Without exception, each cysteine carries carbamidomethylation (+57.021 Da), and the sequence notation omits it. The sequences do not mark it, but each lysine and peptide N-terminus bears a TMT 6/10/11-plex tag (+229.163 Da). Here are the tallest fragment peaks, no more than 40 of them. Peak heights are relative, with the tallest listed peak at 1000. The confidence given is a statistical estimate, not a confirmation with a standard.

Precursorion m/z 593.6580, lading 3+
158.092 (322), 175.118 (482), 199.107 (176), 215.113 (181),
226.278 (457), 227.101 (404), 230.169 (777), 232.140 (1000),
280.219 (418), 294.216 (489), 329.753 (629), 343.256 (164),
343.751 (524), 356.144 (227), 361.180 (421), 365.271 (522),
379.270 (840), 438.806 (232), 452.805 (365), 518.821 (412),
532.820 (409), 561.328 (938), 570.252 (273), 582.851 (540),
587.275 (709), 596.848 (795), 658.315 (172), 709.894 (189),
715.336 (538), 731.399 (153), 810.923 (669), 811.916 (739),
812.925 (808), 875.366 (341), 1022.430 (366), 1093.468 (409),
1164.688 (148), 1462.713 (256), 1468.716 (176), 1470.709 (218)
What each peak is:
- y1 +R, 175.12
- y2 +G, 232.14
- y3 +E, 361.18
- y5 +PE, 587.28
- y6 +A, 658.32
- y7 +G, 715.34
- y8 +C, 875.37
- y9 +F, 1022.43
- y10 +A, 1093.47
- b1^2+ +K, 294.22
- b2^2+ +V, 343.75
- b3^2+ +A, 379.27
- b4^2+ +F, 452.81
- b5^2+ +C, 532.82
- b6^2+ +G, 561.33
- b7^2+ +A, 596.85
- b9^2+ +PE, 709.89
- y1-17, 158.09
- y2-17, 215.11
- y5-17, 570.25
- internal-PE-28, 199.11
- internal-PE, 227.10
- internal-PEE, 356.14
- intact tag, 230.17
Best match: KVAFCGAPEEGR 99%
Mods: only the fixed ones
Elemental formula: C72[13C]8H129N19[15N]2O22S
Calculated monoisotopic mass: 1777.9551 Da
Source protein: Aldehyde dehydrogenase family 16 member A1 (ALDH16A1, Q8IZ83)
Location: 245-256

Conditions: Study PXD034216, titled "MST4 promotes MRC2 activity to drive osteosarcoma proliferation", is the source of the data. The sample was sourced from Homo sapiens. Sample conditions: strain: SaOS-2; material: osteosarcoma cells; tmt mix: MST4 overexpression and empty vector control, three replicates each. Protein digestion was performed with trypsin. Instrument: Orbitrap Fusion, HCD.